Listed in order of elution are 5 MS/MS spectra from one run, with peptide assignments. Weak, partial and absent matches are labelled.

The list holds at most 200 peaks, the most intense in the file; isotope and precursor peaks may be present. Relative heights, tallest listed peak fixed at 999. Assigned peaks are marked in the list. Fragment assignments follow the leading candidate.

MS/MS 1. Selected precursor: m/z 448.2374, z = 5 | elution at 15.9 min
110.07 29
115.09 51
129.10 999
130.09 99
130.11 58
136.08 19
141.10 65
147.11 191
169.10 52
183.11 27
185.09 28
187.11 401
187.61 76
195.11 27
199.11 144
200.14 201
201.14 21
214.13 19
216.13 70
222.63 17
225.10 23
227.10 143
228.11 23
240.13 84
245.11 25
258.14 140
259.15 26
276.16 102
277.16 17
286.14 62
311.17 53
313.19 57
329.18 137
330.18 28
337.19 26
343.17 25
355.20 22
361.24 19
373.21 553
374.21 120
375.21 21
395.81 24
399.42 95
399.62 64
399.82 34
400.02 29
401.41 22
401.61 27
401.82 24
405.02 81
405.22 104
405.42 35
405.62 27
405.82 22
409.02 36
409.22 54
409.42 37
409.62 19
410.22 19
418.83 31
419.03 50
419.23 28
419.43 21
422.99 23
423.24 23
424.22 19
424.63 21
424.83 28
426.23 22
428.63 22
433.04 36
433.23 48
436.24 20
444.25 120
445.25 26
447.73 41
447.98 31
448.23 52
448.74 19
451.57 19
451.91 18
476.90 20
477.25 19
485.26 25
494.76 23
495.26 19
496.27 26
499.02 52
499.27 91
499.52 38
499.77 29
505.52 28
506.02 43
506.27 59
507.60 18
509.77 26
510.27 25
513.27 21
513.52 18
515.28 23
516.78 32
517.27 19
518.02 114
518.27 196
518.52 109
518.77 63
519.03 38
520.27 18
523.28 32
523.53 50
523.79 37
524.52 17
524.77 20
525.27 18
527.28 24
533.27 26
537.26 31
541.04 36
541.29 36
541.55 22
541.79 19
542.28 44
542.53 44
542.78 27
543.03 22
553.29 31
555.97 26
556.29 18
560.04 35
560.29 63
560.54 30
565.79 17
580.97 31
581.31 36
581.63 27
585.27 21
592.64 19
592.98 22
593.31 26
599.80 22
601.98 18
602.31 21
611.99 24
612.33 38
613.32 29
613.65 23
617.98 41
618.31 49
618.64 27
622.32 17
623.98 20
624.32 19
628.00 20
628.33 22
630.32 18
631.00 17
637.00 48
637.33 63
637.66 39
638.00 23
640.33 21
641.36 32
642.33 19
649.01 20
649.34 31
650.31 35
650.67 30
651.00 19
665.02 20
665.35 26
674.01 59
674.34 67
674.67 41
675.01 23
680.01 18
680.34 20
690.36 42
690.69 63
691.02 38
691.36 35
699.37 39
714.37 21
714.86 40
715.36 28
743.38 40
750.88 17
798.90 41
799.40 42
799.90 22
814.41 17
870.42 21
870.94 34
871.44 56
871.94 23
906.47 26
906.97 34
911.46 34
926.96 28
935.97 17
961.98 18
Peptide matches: not identified

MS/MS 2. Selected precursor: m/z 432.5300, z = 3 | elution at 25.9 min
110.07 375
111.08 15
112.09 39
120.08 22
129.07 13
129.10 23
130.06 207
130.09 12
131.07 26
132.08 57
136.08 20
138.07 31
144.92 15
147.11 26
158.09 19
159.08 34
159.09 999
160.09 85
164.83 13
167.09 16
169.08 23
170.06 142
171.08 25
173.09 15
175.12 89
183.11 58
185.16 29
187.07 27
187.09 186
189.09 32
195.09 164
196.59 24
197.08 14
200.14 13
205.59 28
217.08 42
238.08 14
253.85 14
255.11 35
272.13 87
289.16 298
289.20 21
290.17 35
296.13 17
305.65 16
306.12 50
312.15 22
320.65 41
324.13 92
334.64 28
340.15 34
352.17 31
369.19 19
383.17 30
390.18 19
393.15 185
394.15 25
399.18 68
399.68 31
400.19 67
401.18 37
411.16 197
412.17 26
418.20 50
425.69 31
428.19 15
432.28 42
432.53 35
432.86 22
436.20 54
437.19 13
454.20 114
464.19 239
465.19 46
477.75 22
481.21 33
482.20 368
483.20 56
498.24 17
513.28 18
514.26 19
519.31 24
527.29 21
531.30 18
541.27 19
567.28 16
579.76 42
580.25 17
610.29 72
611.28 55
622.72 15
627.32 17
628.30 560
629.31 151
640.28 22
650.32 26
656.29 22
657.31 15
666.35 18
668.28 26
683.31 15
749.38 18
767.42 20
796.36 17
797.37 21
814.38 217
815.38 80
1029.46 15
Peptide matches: unidentified

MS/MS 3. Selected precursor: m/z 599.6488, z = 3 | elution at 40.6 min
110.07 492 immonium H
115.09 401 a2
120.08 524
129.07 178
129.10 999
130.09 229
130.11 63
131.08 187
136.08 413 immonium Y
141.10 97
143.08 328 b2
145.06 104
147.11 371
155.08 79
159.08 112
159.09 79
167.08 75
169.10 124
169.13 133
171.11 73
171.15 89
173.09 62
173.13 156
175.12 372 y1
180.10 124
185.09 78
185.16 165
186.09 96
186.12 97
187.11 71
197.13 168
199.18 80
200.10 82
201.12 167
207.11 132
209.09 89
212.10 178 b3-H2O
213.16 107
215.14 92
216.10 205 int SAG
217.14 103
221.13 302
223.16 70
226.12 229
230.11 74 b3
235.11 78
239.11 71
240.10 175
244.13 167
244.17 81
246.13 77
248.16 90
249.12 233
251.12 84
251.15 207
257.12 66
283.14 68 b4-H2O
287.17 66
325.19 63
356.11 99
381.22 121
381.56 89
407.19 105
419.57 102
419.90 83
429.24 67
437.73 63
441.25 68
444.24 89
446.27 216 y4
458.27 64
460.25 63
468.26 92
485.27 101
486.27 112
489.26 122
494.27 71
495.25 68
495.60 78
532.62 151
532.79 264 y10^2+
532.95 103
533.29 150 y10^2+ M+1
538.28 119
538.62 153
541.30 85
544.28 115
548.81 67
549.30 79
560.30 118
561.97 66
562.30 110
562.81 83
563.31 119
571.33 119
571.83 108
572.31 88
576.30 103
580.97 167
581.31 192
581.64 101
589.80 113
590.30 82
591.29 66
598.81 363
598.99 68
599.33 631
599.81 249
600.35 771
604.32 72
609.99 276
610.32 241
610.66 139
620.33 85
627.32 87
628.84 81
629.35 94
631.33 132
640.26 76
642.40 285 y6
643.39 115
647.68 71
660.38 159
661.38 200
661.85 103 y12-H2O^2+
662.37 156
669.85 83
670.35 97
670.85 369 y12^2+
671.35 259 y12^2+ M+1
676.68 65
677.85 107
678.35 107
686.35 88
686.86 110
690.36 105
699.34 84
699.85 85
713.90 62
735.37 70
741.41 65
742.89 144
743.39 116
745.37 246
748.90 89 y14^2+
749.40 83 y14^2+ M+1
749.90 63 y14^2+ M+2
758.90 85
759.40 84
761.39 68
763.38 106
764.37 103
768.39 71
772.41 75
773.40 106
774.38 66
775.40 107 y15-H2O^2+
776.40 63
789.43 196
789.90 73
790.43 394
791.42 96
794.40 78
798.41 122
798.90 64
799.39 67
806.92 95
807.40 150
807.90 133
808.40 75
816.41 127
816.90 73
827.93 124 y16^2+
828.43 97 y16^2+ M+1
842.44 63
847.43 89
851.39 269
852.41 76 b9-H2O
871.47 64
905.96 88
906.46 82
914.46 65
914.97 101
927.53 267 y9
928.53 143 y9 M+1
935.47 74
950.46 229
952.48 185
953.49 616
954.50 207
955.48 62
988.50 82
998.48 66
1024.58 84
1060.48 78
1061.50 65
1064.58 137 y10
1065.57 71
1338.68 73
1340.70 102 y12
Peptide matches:
* AASAGVP(ox)YHGEVPVSLAR (confidence 0.40)

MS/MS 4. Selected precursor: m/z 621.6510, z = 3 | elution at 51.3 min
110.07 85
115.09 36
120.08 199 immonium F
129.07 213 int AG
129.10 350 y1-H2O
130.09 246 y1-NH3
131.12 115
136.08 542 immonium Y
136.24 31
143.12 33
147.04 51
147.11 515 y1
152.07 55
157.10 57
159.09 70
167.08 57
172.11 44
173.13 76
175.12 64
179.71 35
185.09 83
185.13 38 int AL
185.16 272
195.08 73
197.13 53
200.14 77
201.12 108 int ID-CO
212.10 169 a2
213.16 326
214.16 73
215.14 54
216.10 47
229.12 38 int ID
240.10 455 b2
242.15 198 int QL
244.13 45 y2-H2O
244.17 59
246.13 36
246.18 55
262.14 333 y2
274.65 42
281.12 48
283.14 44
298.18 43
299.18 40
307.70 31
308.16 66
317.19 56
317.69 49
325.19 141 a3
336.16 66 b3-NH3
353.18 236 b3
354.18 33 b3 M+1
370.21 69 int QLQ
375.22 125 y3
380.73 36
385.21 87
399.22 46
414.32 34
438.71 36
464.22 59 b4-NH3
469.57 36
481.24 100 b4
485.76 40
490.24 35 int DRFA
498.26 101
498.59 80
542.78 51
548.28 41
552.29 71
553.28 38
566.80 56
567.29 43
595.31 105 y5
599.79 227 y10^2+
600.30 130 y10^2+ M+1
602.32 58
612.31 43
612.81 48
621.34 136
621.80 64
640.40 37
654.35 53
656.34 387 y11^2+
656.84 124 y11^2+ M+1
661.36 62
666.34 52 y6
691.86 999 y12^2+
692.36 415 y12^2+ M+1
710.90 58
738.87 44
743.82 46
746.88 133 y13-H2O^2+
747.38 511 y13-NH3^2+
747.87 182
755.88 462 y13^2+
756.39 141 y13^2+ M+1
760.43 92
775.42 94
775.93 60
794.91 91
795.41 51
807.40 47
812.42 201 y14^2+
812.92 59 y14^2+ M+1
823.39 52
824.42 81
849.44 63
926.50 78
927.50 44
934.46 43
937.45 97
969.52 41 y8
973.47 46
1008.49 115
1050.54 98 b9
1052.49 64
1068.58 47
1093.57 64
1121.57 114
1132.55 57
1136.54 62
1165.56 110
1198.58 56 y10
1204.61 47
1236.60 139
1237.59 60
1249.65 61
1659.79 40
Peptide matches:
* (pyro)-EQLQALNDRFAGYIDK (confidence 0.75)

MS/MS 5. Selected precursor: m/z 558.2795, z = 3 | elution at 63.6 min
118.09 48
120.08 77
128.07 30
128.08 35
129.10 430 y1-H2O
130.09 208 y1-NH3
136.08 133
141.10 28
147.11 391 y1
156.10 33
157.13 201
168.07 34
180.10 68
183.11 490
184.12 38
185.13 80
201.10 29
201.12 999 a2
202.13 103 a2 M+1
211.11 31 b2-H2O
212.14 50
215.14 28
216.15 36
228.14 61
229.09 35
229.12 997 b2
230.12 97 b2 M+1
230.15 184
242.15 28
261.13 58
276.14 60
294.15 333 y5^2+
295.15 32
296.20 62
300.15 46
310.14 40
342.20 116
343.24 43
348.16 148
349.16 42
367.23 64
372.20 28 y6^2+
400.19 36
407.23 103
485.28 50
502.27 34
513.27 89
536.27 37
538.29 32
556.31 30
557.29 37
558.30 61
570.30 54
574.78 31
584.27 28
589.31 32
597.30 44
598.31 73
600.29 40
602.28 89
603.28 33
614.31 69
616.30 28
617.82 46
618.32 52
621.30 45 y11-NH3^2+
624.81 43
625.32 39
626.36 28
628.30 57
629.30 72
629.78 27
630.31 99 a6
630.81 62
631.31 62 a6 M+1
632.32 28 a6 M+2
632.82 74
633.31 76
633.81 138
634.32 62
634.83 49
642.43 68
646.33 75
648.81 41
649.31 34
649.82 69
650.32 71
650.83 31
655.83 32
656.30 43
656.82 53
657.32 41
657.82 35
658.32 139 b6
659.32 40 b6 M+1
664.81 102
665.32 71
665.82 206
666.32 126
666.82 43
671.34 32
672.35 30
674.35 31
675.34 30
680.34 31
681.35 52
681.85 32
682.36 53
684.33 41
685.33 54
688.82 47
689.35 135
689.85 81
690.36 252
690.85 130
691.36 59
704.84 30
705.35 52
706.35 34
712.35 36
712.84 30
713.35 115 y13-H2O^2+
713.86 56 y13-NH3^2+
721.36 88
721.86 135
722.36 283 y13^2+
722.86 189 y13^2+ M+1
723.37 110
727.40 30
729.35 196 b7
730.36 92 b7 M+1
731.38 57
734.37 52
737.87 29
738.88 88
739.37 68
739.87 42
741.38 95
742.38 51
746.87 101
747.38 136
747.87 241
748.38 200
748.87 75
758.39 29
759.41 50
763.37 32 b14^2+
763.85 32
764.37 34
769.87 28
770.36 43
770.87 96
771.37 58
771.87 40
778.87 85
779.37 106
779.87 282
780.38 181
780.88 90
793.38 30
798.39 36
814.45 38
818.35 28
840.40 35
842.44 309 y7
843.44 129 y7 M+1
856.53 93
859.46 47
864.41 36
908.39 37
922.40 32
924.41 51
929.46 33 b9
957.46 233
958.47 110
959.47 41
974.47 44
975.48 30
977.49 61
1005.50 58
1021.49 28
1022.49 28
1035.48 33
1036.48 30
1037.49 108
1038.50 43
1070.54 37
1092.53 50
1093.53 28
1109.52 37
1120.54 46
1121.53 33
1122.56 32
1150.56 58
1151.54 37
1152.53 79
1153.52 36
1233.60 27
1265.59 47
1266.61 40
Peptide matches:
* DLKGDEATVRDTHSK at M+1 (confidence 0.55)

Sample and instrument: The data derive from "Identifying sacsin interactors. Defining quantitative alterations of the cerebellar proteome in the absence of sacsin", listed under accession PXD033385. Species listed for the study: Homo sapiens and Mus musculus. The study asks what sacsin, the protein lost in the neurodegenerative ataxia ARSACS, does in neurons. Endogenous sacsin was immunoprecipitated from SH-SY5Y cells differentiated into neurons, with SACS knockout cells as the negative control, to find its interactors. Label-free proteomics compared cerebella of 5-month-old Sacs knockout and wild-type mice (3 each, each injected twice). Experimental condition: strain: C57BL/6; material: cerebellum; genotype: wild type; extract: whole tissue lysate (8 M urea); method: Orbitrap Exploris 480. Enzyme: trypsin. For these spectra the fragmentation method was HCD.